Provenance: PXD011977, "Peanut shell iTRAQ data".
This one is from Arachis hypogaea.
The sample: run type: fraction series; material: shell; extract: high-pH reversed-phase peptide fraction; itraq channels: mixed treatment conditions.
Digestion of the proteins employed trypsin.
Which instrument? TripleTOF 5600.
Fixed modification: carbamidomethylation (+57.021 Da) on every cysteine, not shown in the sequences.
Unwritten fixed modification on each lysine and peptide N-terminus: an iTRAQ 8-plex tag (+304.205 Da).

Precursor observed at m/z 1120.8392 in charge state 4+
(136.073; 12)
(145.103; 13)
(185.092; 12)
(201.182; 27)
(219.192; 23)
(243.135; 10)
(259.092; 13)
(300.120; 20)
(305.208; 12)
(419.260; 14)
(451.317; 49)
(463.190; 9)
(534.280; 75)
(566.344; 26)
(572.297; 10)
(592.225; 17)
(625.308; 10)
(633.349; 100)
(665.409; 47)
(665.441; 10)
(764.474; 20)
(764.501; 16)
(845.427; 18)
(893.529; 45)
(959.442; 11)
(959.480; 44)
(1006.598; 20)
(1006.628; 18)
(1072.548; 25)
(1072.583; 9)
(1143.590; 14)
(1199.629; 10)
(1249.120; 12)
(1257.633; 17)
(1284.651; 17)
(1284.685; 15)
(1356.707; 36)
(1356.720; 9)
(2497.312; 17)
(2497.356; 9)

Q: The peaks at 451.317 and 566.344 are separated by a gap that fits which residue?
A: The peaks are 115.027 apart, matching aspartate (D) with residue mass 115.027.

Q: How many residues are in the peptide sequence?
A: 37 residues in total.

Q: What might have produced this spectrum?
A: NDVPDGGLANVAATVMNLHGFVAPSDYETTLIEVVDK
Estimated probability: 0.99
Alternatives: none in contention

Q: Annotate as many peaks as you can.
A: immonium Y = 136.073, int PS = 185.092, int IE = 243.135, int PSD = 300.120, b1 = 419.260, y1 = 451.317, b2 = 534.280, y2 = 566.344, int PSDYE = 592.225, b3 = 633.349, y3 = 665.409, y4 = 764.474, b5 = 845.427, y5 = 893.529, b7 = 959.480, y6 = 1006.598, b8 = 1072.548, b9 = 1143.590, b21^2+ = 1199.629, b22^2+ = 1249.120, b10 = 1257.633, b23^2+ = 1284.651, b11 = 1356.707, b22 = 2497.312

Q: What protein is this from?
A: 2,3-bisphosphoglycerate-independent phosphoglycerate mutase (Ahy_A04g018609, A0A445DE35), residues 524 to 560; the same sequence is also encoded elsewhere (other genes: 1).